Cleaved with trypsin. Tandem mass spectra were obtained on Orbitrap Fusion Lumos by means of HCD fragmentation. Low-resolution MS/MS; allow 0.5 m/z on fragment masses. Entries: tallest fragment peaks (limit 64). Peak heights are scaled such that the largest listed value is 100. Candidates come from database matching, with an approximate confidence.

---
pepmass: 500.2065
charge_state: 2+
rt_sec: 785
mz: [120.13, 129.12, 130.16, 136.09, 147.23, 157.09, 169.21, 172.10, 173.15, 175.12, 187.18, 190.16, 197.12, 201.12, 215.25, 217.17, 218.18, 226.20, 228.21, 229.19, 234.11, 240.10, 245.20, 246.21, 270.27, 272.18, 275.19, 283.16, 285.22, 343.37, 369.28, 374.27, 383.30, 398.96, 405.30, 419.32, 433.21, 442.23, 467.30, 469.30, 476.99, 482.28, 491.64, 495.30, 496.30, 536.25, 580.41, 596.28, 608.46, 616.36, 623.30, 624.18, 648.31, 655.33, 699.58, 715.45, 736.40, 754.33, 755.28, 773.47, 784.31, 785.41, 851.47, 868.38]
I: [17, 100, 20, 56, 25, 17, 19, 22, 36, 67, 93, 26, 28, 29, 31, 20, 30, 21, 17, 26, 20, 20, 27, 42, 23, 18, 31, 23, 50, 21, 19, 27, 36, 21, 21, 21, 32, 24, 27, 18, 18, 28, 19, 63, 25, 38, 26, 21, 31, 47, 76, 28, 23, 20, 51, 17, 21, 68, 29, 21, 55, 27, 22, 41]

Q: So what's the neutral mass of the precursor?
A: Computed: 998.398 Da. Method: (m/z − 1.00728) × 2.

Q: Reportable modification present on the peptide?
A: No modifications to list.

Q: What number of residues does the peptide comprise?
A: It has 8 residues.

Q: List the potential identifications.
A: MNMSMTER (confidence 99%)

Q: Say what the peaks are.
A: y1-H2O = 157.09, y1 = 175.12, a2 = 218.18, b2 = 246.21, y3 = 405.30, y4 = 536.25, y5 = 623.30, y5 isotope = 624.18, y6 = 754.33, y6 isotope = 755.28, y7 = 868.38

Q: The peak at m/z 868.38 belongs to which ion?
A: Ion: y7. m/z: 868.38. Corresponds to the last 7 residues (NMSMTER), charge 1+.